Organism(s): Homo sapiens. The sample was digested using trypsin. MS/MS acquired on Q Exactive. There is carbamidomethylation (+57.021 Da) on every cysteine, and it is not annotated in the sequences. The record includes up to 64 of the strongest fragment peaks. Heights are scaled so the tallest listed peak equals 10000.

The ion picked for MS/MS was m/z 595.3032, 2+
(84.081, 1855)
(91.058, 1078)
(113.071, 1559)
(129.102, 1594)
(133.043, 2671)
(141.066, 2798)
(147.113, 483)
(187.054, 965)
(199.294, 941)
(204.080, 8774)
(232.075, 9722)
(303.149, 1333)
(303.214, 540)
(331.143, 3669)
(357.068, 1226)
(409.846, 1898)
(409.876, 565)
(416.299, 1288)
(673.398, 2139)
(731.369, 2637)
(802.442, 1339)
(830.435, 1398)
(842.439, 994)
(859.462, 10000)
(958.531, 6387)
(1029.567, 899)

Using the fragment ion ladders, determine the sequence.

Since the precursor at m/z 595.3032 has charge 2+, its neutral mass is 1188.592 Da.

The y series is read from the C-terminus and starts from water plus a proton (19.018):
y1 147.113: +128.095 = K
y2 303.214: +156.101 = R
y3 416.299: +113.085 = L/I
y5 673.398: +257.099 = a mass that would fit A + W, or C(+57.02) + P, or E + Q
y6 802.442: +129.044 = E
y7 859.462: +57.020 = G
y8 958.531: +99.069 = V
y9 1029.567: +71.036 = A
Remaining mass between the last y ion and MH+: 160.03 = C(+57.02)

Start at 1.007 (a proton) and follow the b series from the N-terminus:
b2 232.075: +231.068 = a mass that would fit A + C(+57.02)
b3 331.143: +99.068 = V

Sequence with mass gaps: CAVGE[gap 257.099]LRK. L stands for leucine or isoleucine, which have the same mass.

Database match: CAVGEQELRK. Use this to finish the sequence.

The gap of 257.099 is QE, calculated 257.101.
The whole peptide comes to 1188.592 Da, against 1188.592 measured.

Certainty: very high
Identified fragments:
ion	m/z
imm K-NH3	84.081
y1-H2O	129.102
a1	133.043
y1	147.113
a2	204.080
b2	232.075
a3	303.149
y2	303.214
b3	331.143
y3	416.299
y5	673.398
y6	802.442
y7-NH3	842.439
y7	859.462
y8	958.531
y9	1029.567